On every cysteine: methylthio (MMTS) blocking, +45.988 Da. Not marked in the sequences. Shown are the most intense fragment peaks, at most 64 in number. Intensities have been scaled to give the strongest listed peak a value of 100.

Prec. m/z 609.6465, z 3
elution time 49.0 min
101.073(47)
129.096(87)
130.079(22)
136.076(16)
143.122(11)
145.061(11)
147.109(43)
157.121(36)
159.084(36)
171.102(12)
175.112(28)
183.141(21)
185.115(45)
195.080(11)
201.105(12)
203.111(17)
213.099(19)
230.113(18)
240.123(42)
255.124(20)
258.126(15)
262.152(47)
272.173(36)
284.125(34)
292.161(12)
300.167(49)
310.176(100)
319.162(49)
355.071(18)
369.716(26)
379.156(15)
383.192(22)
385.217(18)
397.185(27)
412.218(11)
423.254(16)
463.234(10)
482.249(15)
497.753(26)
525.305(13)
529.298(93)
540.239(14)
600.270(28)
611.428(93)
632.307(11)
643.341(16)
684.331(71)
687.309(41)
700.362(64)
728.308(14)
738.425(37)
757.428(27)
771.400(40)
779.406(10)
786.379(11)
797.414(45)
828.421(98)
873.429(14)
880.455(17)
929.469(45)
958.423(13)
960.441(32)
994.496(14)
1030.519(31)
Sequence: GSQKPDALTTGAGNPIGDK
How sure: firm, 99%
PTMs: none
Theoretical neutral mass: 1825.9170 Da
Precursor mass error: +0.4 ppm
Backbone bonds with an ion: 10 of 18
Neutral mass: 1825.918 Da
Residues the ladder does not order: G1-S2, Q3-A7, P15-I16, G17-K19
Interpreted peaks:
- 319.16: y3
- 529.30: y5
- 643.34: y6
- 700.36: y7
- 771.40: y8
- 828.42: y9
- 929.47: y10
- 1030.52: y11
- 145.06: b2
- 684.33: b7
- 797.41: b8
- 779.41: b8-18
- 880.46: b9-18
- 230.11: int TGA
- 284.13: int PDA
- 383.19: int PIGD
- 412.22: int KPDA

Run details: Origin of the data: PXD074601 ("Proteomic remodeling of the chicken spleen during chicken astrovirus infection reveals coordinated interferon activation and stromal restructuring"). Organism: Gallus gallus. Protease for the digest: trypsin. Measured on Q Exactive.